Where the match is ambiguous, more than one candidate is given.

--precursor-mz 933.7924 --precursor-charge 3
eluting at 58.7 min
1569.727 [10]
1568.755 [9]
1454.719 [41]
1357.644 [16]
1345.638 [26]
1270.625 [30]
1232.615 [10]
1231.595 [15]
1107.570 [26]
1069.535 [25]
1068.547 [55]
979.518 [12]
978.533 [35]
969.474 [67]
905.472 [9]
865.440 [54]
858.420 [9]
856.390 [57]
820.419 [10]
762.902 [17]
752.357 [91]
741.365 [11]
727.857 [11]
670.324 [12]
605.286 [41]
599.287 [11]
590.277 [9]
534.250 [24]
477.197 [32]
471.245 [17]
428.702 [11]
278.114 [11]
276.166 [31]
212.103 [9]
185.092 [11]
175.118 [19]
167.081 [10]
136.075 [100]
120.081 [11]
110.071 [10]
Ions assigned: 110.071 Imm-H, 120.081 Imm-F, 136.075 Imm-Y, 167.081 int. PS-H2O, 175.118 y1, 185.092 int. PS, 212.103 int. NP, 276.166 y2, 278.114 int. YN, 428.702 b8 2+, 477.197 int. PSYE, 534.250 y4, 590.277 int. PSYEL, 599.287 b5, 605.286 y5, 670.324 b6, 727.857 y12 2+, 741.365 b7, 752.357 y6, 856.390 b8, 865.440 y7, 969.474 b9, 978.533 y8, 1068.547 b10, 1107.570 y9, 1231.595 b11, 1270.625 y10, 1345.638 b12, 1357.644 y11, 1454.719 y12, 1568.755 y13
Candidates, best first:
  YGIHQAADIVYNPSYELLFAEETR - near certain
Elemental formula: C128H187N31O40; Precursor mass error: +0.1 ppm; Share of listed intensity explained: 88%; Bond coverage: 18 of 23; Stretches of unproven order: Y1-Q5

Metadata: Enzymatic digestion was performed using trypsin. The measurements used Q Exactive as the mass spectrometer and HCD for fragmentation.